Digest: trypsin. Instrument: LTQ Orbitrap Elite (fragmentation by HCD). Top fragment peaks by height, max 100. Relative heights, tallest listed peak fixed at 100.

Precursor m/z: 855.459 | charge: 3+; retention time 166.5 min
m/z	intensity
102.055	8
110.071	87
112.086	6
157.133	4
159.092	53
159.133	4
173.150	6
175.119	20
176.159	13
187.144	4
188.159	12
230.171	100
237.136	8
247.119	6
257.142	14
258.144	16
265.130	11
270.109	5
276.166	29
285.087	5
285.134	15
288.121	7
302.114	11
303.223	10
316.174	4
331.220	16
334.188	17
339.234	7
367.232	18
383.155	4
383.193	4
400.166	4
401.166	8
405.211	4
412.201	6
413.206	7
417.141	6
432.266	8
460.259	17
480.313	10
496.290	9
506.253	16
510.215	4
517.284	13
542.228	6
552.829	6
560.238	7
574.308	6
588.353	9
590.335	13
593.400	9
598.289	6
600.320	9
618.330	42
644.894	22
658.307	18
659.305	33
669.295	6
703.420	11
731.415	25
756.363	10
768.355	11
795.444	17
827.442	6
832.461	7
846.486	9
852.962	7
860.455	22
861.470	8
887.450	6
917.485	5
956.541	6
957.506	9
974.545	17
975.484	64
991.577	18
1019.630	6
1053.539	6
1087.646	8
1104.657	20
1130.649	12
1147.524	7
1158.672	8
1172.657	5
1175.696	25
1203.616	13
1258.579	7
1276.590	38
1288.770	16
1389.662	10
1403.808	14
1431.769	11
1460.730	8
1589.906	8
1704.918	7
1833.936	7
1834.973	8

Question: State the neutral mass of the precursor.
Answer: 2563.355 Da, the result of (m/z minus 1.00728) times 3.

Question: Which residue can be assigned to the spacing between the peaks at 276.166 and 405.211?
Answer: Observed difference: 129.045. Matching residue: glutamate (E). Residue mass: 129.043.

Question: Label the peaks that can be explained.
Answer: 175.119 [y1 +R]; 276.166 [y2 +T]; 405.211 [y3 +E]; 506.253 [y4 +T]; 432.266 [y5²⁺ +K[TMT6plex]]; 991.577 [y6 +Q]; 496.290 [y6²⁺]; 1104.657 [y7 +I]; 552.829 [y7²⁺]; 1175.696 [y8 +A]; 588.353 [y8²⁺]; 1288.770 [y9 +L]; 644.894 [y9²⁺]; 1403.808 [y10 +D]; 1589.906 [y11 +W]; 795.444 [y11²⁺]; 1704.918 [y12 +D]; 852.962 [y12²⁺]; 1833.936 [y13 +E]; 917.485 [y13²⁺]; 331.220 [b1 +[TMT6plex]-T]; 460.259 [b2 +E]; 517.284 [b3 +G]; 618.330 [b4 +T]; 731.415 [b5 +L]; 860.455 [b6 +E]; 975.484 [b7 +D]; 1276.590 [b9 +WD]; 1389.662 [b10 +L]; 1460.730 [b11 +A]; 846.486 [y5-NH3]; 974.545 [y6-NH3]; 1087.646 [y7-NH3]; 1158.672 [y8-NH3]; 600.320 [b4-H2O]; 1258.579 [b9-H2O]; 303.223 [a1]; 590.335 [a4]; 703.420 [a5]; 832.461 [a6]; 270.109 [int EGT-H2O]; 288.121 [int EGT]; 302.114 [int DW]; 417.141 [int DWD]; 102.055 [immonium E]; 112.086 [immonium R-NH3]; 159.092 [immonium W]; 230.171 [intact tag]

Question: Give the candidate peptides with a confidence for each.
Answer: [TMT6plex]-TEGTLEDWDLAIQK[TMT6plex]TETR (near certain, 99%)

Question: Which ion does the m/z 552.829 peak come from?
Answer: That peak, m/z 552.829, is y7²⁺: the last 7 residues (IQKTETR), charge 2+.